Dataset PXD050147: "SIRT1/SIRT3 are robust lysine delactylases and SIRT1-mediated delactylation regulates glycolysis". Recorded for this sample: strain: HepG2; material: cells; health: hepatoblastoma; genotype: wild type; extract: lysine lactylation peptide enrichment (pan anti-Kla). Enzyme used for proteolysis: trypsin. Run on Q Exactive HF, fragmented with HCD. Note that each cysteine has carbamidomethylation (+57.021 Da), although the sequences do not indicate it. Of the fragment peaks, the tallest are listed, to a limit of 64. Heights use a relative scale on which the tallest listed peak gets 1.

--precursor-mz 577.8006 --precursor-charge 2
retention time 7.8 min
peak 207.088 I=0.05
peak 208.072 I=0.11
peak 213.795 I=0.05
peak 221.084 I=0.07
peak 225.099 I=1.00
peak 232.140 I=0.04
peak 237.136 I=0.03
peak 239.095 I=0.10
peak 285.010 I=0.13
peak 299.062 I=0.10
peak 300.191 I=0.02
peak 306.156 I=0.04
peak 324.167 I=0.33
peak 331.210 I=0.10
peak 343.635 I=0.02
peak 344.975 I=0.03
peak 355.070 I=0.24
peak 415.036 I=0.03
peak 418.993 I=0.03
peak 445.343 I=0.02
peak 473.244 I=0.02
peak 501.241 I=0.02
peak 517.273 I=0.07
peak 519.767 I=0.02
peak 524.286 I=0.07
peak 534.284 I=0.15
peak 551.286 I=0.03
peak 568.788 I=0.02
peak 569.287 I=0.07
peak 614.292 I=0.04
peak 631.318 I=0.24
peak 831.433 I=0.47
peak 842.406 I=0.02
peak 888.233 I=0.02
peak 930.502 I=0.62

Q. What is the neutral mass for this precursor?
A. From (m/z − 1.00728) × 2 we get 1153.587 Da.

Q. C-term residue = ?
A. Arginine, i.e. R.

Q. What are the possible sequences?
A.
#1 SHVK(+72.02)NGEVGR (90%)

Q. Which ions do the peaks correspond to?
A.
y2 232.14
y3 331.21
y5 517.27
y6 631.32
y7 831.43
y8 930.50
y9++ 534.28
b2 225.10
b3 324.17
b4 524.29
y6-NH3 614.29
b2-H2O 207.09
b3-H2O 306.16
p-NH3++ 569.29
internal-HV 237.14
internal-VK(+72.02) 300.19

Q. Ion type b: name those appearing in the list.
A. b2, b3 and b4.

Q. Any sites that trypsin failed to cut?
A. The peptide contains none.

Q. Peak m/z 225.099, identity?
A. m/z 225.099 is assigned as b2, that is, the first 2 residues (SH), charge 1+.

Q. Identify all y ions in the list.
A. y2, y3, y5, y6, y7, y8 and y9.